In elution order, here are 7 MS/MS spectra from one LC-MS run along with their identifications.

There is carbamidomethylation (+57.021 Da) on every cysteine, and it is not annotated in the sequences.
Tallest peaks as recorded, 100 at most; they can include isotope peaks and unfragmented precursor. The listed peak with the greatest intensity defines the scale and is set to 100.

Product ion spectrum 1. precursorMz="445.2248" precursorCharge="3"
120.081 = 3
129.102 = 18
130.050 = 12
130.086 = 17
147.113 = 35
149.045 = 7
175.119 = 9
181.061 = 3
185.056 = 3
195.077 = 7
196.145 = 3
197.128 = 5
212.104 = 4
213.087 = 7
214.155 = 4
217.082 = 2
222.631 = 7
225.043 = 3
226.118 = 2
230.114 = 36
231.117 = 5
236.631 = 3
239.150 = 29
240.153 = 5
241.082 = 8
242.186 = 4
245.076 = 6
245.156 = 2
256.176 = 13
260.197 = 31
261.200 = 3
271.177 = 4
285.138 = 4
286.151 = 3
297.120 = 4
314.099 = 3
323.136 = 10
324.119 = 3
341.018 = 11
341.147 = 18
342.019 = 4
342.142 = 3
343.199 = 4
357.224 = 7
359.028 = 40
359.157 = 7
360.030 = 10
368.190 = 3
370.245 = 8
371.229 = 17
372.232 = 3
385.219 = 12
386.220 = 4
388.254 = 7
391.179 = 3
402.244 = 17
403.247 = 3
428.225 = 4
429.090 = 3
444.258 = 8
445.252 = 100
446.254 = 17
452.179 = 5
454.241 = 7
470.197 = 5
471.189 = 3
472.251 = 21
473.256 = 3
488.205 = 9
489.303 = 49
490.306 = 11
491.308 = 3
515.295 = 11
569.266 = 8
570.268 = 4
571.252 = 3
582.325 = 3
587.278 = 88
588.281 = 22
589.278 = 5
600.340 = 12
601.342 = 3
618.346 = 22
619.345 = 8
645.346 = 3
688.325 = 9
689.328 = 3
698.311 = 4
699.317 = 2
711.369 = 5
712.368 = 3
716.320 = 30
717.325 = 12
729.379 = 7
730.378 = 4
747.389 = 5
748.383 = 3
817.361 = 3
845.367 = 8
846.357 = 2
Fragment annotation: 147.113 is y1 +K, 260.197 is y2 +I, 388.254 is y3 +Q, 489.303 is y4 +T, 245.156 is y4^2, 618.346 is y5 +E, 747.389 is y6 +E, 256.176 is b2 +VR, 385.219 is b3 +E, 472.251 is b4 +S, 236.631 is b4^2, 587.278 is b5 +D, 716.320 is b6 +E, 845.367 is b7 +E, 129.102 is y1-H2O, 130.086 is y1-NH3, 242.186 is y2-H2O, 370.245 is y3-H2O, 371.229 is y3-NH3, 600.340 is y5-H2O, 729.379 is y6-H2O, 239.150 is b2-NH3, 368.190 is b3-NH3, 454.241 is b4-H2O, 569.266 is b5-H2O, 285.138 is b5-H2O^2, 698.311 is b6-H2O, 357.224 is a3, 444.258 is a4, 688.325 is a6, 212.104 is int. TQ-H2O, 217.082 is int. ES, 230.114 is int. TQ, 245.076 is int. DE, 286.151 is int. RE, 341.147 is int. ETQ-H2O, 343.199 is int. TQI, 359.157 is int. ETQ, 231.117 is int. TQ iso1, 240.153 is b2-NH3 iso1, 261.200 is y2 iso1, 372.232 is y3-NH3 iso1, 386.220 is b3 iso1, 473.256 is b4 iso1, 490.306 is y4 iso1, 491.308 is y4 iso2, 570.268 is b5-H2O iso1, 588.281 is b5 iso1, 601.342 is y5-H2O iso1, 619.345 is y5 iso1, 689.328 is a6 iso1, 699.317 is b6-H2O iso1, 717.325 is b6 iso1, 730.378 is y6-H2O iso1
Suggested sequence: VRESDEETQIK (99%)
Elemental formula: C54H92N16O23
Taxon: Homo sapiens

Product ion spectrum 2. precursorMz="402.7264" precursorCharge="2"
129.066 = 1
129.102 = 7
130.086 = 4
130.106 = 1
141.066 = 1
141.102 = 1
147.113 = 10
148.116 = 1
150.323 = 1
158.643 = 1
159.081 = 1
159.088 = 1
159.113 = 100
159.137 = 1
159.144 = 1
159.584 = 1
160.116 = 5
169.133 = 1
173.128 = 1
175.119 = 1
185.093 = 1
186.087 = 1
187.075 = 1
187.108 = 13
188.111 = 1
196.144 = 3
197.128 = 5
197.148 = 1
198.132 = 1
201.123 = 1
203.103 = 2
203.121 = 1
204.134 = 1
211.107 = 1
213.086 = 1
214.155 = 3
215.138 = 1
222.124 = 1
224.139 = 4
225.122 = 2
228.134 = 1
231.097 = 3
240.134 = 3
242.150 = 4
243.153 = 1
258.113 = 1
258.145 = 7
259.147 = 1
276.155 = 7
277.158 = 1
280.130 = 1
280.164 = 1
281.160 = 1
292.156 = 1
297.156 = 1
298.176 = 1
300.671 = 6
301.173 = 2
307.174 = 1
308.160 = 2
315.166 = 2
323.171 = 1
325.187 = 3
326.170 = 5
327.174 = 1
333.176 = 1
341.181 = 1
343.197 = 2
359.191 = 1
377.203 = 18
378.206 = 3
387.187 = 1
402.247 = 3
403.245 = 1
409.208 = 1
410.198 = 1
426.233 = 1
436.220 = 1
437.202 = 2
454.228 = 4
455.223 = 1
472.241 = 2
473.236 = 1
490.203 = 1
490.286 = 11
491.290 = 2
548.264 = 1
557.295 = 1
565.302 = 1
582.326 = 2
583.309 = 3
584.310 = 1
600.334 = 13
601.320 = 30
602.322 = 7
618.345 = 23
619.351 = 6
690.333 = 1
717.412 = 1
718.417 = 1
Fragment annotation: 147.113 is y1 +K, 276.155 is y2 +E, 377.203 is y3 +T, 490.286 is y4 +L, 618.345 is y5 +Q, 717.412 is y6 +V, 187.108 is b2 +SV, 315.166 is b3 +Q, 129.102 is y1-H2O, 130.086 is y1-NH3, 258.145 is y2-H2O, 359.191 is y3-H2O, 600.334 is y5-H2O, 601.320 is y5-NH3, 300.671 is y5-H2O^2, 297.156 is b3-H2O, 159.113 is a2, 197.128 is int. LT-H2O, 203.103 is int. TE-CO, 213.086 is int. TE-H2O, 214.155 is int. QL-CO, 215.138 is int. LT, 228.134 is int. VQ, 231.097 is int. TE, 242.150 is int. QL, 325.187 is int. QLT-H2O, 343.197 is int. QLT, 472.241 is int. QLTE, 130.106 is y1-H2O iso1, 148.116 is y1 iso1, 188.111 is b2 iso1, 198.132 is int. LT-H2O iso1, 243.153 is int. QL iso1, 259.147 is y2-H2O iso1, 277.158 is y2 iso1, 301.173 is y5-H2O^2 iso1, 378.206 is y3 iso1, 491.290 is y4 iso1, 602.322 is y5-NH3 iso1, 619.351 is y5 iso1, 718.417 is y6 iso1
Suggested sequence: SVQLTEK (95%)
Elemental formula: C34H61N9O13
Taxon: Homo sapiens

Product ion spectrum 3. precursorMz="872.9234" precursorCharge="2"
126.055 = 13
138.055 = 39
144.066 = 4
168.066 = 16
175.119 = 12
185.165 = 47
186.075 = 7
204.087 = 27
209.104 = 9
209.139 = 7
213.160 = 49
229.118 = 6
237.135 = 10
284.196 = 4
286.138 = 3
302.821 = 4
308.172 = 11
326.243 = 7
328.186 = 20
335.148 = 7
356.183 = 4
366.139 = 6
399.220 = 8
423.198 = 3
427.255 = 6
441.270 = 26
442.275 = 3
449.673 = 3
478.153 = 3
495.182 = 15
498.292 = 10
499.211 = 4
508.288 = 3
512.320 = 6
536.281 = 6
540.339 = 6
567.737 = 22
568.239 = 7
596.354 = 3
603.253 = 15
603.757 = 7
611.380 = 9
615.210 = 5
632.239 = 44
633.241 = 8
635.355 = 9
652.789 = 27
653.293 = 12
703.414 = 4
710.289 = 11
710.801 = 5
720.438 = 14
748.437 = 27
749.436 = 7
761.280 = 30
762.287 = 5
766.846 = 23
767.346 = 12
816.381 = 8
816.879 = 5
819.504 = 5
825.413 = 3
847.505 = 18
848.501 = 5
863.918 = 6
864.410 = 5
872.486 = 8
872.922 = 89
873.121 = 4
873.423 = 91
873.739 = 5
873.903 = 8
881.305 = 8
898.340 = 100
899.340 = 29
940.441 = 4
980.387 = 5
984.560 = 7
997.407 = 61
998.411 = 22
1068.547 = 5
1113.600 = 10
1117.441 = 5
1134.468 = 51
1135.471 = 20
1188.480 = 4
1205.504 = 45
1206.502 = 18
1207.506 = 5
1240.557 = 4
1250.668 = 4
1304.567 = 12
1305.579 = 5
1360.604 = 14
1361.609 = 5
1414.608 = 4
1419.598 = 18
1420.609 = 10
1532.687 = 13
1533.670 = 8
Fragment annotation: 175.119 is y1 +R, 335.148 is y2 +C, 495.182 is y3 +C, 632.239 is y4 +H, 761.280 is y5 +E, 898.340 is y6 +H, 997.407 is y7 +V, 499.211 is y7^2, 1134.468 is y8 +H, 567.737 is y8^2, 1205.504 is y9 +A, 603.253 is y9^2, 1304.567 is y10 +V, 652.789 is y10^2, 1419.598 is y11 +D, 1532.687 is y12 +L, 766.846 is y12^2, 816.381 is y13^2 +V, 213.160 is b2 +LV, 326.243 is b3 +L, 441.270 is b4 +D, 540.339 is b5 +V, 611.380 is b6 +A, 748.437 is b7 +H, 847.505 is b8 +V, 984.560 is b9 +H, 1113.600 is b10 +E, 1250.668 is b11 +H, 478.153 is y3-NH3, 615.210 is y4-NH3, 881.305 is y6-NH3, 980.387 is y7-NH3, 1117.441 is y8-NH3, 1188.480 is y9-NH3, 185.165 is a2, 720.438 is a7, 819.504 is a8, 863.918 is precursor-H2O^2, 872.922 is precursor^2, 209.104 is int. AH, 209.139 is int. HV-CO, 229.118 is int. LD, 237.135 is int. HV, 286.138 is int. DVA, 308.172 is int. VAH, 328.186 is int. VLD, 423.198 is int. DVAH, 427.255 is int. VLDV, 442.275 is b4 iso1, 568.239 is y8^2 iso1, 603.757 is y9^2 iso1, 633.241 is y4 iso1, 653.293 is y10^2 iso1, 749.436 is b7 iso1, 762.287 is y5 iso1, 767.346 is y12^2 iso1, 816.879 is y13^2 iso1, 848.501 is b8 iso1, 873.423 is precursor^2 iso1, 899.340 is y6 iso1, 998.411 is y7 iso1, 1135.471 is y8 iso1, 1206.502 is y9 iso1, 1207.506 is y9 iso2, 1305.579 is y10 iso1, 1420.609 is y11 iso1
Suggested sequence: LVLDVAHVHEHCCR (99%)
Elemental formula: C73H117N25O21S2
Taxon: Homo sapiens

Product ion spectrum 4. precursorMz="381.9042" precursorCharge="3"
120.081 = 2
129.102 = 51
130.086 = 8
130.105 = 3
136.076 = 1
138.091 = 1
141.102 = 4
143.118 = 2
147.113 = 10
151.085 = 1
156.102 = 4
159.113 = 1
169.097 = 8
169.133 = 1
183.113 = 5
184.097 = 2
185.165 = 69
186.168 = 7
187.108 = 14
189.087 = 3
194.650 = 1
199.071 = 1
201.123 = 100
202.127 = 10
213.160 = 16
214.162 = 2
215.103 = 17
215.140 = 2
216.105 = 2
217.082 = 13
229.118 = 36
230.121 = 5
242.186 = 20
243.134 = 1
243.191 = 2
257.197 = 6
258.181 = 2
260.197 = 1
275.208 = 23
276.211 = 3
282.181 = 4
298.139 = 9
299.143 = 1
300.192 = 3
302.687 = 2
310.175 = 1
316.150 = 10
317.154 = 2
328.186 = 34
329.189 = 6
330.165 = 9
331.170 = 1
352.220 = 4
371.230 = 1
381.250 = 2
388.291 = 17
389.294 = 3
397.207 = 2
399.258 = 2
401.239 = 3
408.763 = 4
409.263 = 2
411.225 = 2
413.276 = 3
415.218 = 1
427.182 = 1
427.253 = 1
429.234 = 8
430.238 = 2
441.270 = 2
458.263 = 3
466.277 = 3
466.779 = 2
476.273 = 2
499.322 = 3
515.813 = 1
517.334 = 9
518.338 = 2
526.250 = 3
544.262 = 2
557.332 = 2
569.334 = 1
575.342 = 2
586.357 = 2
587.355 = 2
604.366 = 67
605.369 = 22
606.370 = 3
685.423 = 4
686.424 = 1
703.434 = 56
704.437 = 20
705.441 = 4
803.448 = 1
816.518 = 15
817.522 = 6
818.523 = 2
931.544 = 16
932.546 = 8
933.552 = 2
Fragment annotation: 147.113 is y1 +K, 275.208 is y2 +K, 388.291 is y3 +L, 194.650 is y3^2, 517.334 is y4 +E, 604.366 is y5 +S, 302.687 is y5^2, 703.434 is y6 +V, 352.220 is y6^2, 816.518 is y7 +L, 408.763 is y7^2, 931.544 is y8 +D, 466.277 is y8^2, 515.813 is y9^2 +V, 213.160 is b2 +IV, 328.186 is b3 +D, 441.270 is b4 +L, 129.102 is y1-H2O, 130.086 is y1-NH3, 257.197 is y2-H2O, 258.181 is y2-NH3, 499.322 is y4-H2O, 586.357 is y5-H2O, 685.423 is y6-H2O, 310.175 is b3-H2O, 185.165 is a2, 300.192 is a3, 413.276 is a4, 159.113 is int. VS-CO, 169.097 is int. VS-H2O, 187.108 is int. VS, 189.087 is int. SE-CO, 199.071 is int. SE-H2O, 201.123 is int. DL-CO, 215.103 is int. VD, 215.140 is int. EL-CO, 217.082 is int. SE, 229.118 is int. DL, 242.186 is int. LK, 243.134 is int. EL, 298.139 is int. VSE-H2O, 316.150 is int. VSE, 330.165 is int. SEL, 371.230 is int. ELK, 415.218 is int. DLVS, 427.253 is int. VDLV, 429.234 is int. LVSE, 458.263 is int. SELK, 130.105 is y1-H2O iso1, 186.168 is a2 iso1, 202.127 is int. DL-CO iso1, 214.162 is b2 iso1, 216.105 is int. VD iso1, 230.121 is int. DL iso1, 243.191 is int. LK iso1, 276.211 is y2 iso1, 299.143 is int. VSE-H2O iso1, 317.154 is int. VSE iso1, 329.189 is b3 iso1, 331.170 is int. SEL iso1, 389.294 is y3 iso1, 409.263 is y7^2 iso1, 430.238 is int. LVSE iso1, 466.779 is y8^2 iso1, 518.338 is y4 iso1, 587.355 is y5-H2O iso1, 605.369 is y5 iso1, 606.370 is y5 iso2, 686.424 is y6-H2O iso1, 704.437 is y6 iso1, 705.441 is y6 iso2, 817.522 is y7 iso1, 818.523 is y7 iso2, 932.546 is y8 iso1, 933.552 is y8 iso2
Suggested sequence: IVDLVSELKK (99%)
Elemental formula: C52H94N12O16
Taxon: Homo sapiens

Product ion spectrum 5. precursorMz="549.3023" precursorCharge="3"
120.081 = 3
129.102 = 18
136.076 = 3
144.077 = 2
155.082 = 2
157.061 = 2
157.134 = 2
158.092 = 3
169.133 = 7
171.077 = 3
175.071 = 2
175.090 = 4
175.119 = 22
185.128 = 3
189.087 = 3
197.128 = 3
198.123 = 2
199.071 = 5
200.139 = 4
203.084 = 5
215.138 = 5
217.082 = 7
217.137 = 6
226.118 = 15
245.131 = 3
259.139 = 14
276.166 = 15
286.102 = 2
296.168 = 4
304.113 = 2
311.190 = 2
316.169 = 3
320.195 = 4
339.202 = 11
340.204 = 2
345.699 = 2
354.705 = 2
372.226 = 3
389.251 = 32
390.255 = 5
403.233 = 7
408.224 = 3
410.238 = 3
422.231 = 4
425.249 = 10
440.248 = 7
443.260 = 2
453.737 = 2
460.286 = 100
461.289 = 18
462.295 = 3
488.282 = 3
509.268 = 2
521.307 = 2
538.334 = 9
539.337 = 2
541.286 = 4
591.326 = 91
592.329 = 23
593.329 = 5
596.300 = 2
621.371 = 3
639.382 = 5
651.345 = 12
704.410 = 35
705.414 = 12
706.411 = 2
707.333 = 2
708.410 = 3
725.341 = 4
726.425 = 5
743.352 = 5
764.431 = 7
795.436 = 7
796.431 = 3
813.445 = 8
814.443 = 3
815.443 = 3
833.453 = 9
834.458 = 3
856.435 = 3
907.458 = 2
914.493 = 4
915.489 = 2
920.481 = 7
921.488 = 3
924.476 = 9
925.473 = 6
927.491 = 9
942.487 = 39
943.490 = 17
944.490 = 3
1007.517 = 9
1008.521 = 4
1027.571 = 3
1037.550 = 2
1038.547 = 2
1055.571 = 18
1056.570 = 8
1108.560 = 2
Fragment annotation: 175.119 is y1 +R, 276.166 is y2 +T, 389.251 is y3 +I, 460.286 is y4 +A, 591.326 is y5 +M, 296.168 is y5^2, 704.410 is y6 +L, 833.453 is y7 +E, 920.481 is y8 +S, 1007.517 is y9 +S, 1108.560 is y10 +T, 200.139 is b2 +KA, 425.249 is b4 +PQ, 538.334 is b5 +L, 639.382 is b6 +T, 320.195 is b6^2, 813.445 is b8 +SS, 942.487 is b9 +E, 1055.571 is b10 +L, 158.092 is y1-NH3, 259.139 is y2-NH3, 372.226 is y3-NH3, 443.260 is y4-NH3, 408.224 is b4-NH3, 521.307 is b5-NH3, 621.371 is b6-H2O, 311.190 is b6-H2O^2, 354.705 is b7-H2O^2, 795.436 is b8-H2O, 924.476 is b9-H2O, 1038.547 is b10-NH3, 914.493 is a9, 1027.571 is a10, 157.061 is int. SS-H2O, 157.134 is int. AI-CO, 171.077 is int. TS-H2O, 175.071 is int. SS, 175.090 is int. MA-CO, 185.128 is int. AI, 189.087 is int. TS, 197.128 is int. LT-H2O, 198.123 is int. PQ-CO, 199.071 is int. SE-H2O, 203.084 is int. MA, 215.138 is int. LT, 217.082 is int. SE, 217.137 is int. LM-CO, 226.118 is int. PQ, 245.131 is int. LM, 286.102 is int. SSE-H2O, 304.113 is int. SSE, 316.169 is int. LMA, 339.202 is int. PQL, 410.238 is int. APQL, 440.248 is int. PQLT, 340.204 is int. PQL iso1, 390.255 is y3 iso1, 461.289 is y4 iso1, 462.295 is y4 iso2, 539.337 is b5 iso1, 592.329 is y5 iso1, 593.329 is y5 iso2, 705.414 is y6 iso1, 706.411 is y6 iso2, 814.443 is b8 iso1, 815.443 is b8 iso2, 834.458 is y7 iso1, 915.489 is a9 iso1, 921.488 is y8 iso1, 925.473 is b9-H2O iso1, 943.490 is b9 iso1, 944.490 is b9 iso2, 1008.521 is y9 iso1, 1056.570 is b10 iso1
Suggested sequence: KAPQLTSSELMAITR (99%)
Elemental formula: C70H124N20O23S
Taxon: Homo sapiens

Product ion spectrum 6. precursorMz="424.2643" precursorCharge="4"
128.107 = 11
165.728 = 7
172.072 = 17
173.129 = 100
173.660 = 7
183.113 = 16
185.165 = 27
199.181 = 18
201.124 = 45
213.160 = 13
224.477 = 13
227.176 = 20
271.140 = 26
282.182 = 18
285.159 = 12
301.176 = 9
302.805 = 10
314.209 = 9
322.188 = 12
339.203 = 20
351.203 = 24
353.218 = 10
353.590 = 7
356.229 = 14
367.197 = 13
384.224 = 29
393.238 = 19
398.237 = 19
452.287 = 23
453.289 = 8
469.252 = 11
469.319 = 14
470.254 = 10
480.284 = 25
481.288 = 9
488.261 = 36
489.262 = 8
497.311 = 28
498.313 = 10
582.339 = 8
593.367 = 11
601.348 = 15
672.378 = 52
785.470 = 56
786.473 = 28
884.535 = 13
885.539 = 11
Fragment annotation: 351.203 is y3 +FGK, 488.261 is y4 +H, 601.348 is y5 +I, 301.176 is y5^2, 201.124 is y5^3, 672.378 is y6 +A, 785.470 is y7 +L, 393.238 is y7^2, 884.535 is y8 +V, 227.176 is b2 +LL, 398.237 is b4 +GN, 497.311 is b5 +V, 470.254 is y4-H2O, 480.284 is b5-NH3, 593.367 is b6-NH3, 199.181 is a2, 172.072 is int. GN, 185.165 is int. VL-CO, 213.160 is int. VL, 271.140 is int. GNV, 314.209 is int. LVT, 322.188 is int. AIH, 384.224 is int. LGNV, 481.288 is b5-NH3 iso1, 489.262 is y4 iso1, 498.313 is b5 iso1, 786.473 is y7 iso1, 885.539 is y8 iso1
Suggested sequence: LLGNVLVTVLAIHFGK (99%)
Elemental formula: C81H136N20O19

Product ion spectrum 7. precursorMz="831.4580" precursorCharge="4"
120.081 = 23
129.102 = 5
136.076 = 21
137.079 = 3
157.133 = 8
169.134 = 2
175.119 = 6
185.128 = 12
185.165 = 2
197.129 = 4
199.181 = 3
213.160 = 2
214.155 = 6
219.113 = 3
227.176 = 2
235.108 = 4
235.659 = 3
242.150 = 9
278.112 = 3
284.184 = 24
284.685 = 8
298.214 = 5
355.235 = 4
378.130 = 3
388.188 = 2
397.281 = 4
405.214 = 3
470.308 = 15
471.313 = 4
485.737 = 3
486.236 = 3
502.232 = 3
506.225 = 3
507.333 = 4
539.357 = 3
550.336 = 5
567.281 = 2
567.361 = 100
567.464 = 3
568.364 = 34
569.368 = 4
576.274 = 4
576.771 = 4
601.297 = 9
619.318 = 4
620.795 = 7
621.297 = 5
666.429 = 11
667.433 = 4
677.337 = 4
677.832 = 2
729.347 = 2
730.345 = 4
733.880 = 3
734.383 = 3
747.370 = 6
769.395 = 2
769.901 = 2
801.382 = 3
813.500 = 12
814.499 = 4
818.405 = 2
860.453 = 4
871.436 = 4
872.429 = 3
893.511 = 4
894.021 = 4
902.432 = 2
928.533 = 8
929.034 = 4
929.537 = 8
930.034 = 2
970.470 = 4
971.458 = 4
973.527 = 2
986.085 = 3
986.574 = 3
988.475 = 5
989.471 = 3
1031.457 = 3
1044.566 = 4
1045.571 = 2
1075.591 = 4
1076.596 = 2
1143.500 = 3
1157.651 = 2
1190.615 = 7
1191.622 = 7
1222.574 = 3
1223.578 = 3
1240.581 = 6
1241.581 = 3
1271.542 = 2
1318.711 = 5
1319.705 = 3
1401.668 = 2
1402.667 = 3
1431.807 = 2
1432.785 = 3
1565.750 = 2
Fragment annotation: 175.119 is y1 +R, 470.308 is y4 +PVV, 235.659 is y4^2, 567.361 is y5 +P, 284.184 is y5^2, 666.429 is y6 +V, 813.500 is y7 +F, 928.533 is y8 +D, 1075.591 is y9 +F, 1190.615 is y10 +D, 1318.711 is y11 +K, 1431.807 is y12 +L, 893.511 is y15^2 +LLQ, 973.527 is y26^3, 242.150 is b2 +QL, 405.214 is b3 +Y, 747.370 is b6 +NVE, 818.405 is b7 +A, 1240.581 is b11, 550.336 is y5-NH3, 388.188 is b3-NH3, 502.232 is b4-NH3, 601.297 is b5-NH3, 729.347 is b6-H2O, 730.345 is b6-NH3, 801.382 is b7-NH3, 902.432 is b8-NH3, 988.475 is b9-H2O, 1222.574 is b11-H2O, 1223.578 is b11-NH3, 214.155 is a2, 157.133 is int. AL-CO, 169.134 is int. VP-CO, 185.128 is int. AL, 197.129 is int. VP, 199.181 is int. LL-CO, 227.176 is int. LL, 235.108 is int. YA, 278.112 is int. YN, 298.214 is int. ALL, 355.235 is int. LLQ, 378.130 is int. DFD, 506.225 is int. YNVE, 120.081 is immonium F, 136.076 is immonium Y, 137.079 is immonium Y iso1, 284.685 is y5^2 iso1, 471.313 is y4 iso1, 568.364 is y5 iso1, 569.368 is y5 iso2, 667.433 is y6 iso1, 814.499 is y7 iso1, 929.537 is y8 iso1, 989.471 is b9-H2O iso1, 1076.596 is y9 iso1, 1191.622 is y10 iso1, 1241.581 is b11 iso1, 1319.705 is y11 iso1
Suggested sequence: QLYNVEATSYALLALLQLKDFDFVPPVVR (99%)
Elemental formula: C157H244N36O43
Taxon: Homo sapiens

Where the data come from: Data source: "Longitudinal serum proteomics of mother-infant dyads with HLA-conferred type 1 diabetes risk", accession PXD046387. The biological material was derived from Homo sapiens. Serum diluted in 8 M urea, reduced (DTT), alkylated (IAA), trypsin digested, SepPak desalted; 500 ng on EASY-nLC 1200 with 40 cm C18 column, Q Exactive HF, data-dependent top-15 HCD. The peptides come from proteins digested with trypsin. Precursors were fragmented using HCD; instrument: Q Exactive HF.